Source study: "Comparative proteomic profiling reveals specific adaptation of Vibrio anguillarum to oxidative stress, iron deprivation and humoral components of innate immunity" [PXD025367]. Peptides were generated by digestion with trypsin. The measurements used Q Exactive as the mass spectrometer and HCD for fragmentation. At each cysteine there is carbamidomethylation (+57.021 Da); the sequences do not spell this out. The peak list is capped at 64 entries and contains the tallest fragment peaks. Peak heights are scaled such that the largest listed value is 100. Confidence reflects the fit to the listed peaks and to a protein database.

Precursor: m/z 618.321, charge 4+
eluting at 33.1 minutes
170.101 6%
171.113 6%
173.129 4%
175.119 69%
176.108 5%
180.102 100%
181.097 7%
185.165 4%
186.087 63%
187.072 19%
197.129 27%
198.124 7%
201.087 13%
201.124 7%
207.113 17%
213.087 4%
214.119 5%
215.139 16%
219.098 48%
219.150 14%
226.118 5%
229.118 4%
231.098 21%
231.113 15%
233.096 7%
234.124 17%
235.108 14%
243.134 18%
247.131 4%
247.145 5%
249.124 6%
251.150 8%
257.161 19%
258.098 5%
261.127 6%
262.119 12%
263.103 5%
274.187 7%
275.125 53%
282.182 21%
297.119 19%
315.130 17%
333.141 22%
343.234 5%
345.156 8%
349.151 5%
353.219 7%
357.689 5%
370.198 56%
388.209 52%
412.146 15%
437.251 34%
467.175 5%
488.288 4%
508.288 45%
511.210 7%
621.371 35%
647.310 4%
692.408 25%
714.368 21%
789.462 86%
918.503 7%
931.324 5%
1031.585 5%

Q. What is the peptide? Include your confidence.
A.
  HHIPTGAYANFTEIEPALAYVR - almost certain

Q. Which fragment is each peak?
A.
y_1: 175.119
y_2: 274.187
y_3: 437.251
y_4: 508.288
y_5: 621.371
y_6: 692.408
y_7: 789.462
y_8: 918.503
y_9: 1031.585
b_2: 275.125
b_3: 388.209
b_4^2: 243.134
b_7: 714.368
b_7^2: 357.689
y_2-NH3: 257.161
b_3-H2O: 370.198
b_12-NH3^2: 647.310
a_2: 247.131
internal-AN: 186.087
internal-AY-CO: 207.113
internal-TE-H2O: 213.087
internal-TE: 231.098
internal-FT-H2O: 231.113
internal-NF-CO: 234.124
internal-AY: 235.108
internal-FT: 249.124
internal-HI: 251.150
internal-NF: 262.119
internal-PAL: 282.182
internal-YAN: 349.151
internal-PALA: 353.219

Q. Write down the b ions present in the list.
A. b2, b3, b4 and b7.

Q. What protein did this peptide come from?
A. Phosphoribosylamine--glycine ligase (purD, A0AAW4ART4), residues 115 to 136.

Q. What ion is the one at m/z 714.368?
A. The signal at m/z 714.368 corresponds to b_7, namely the first 7 residues (HHIPTGA), charge 1+.

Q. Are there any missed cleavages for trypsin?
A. Missed cleavages: none.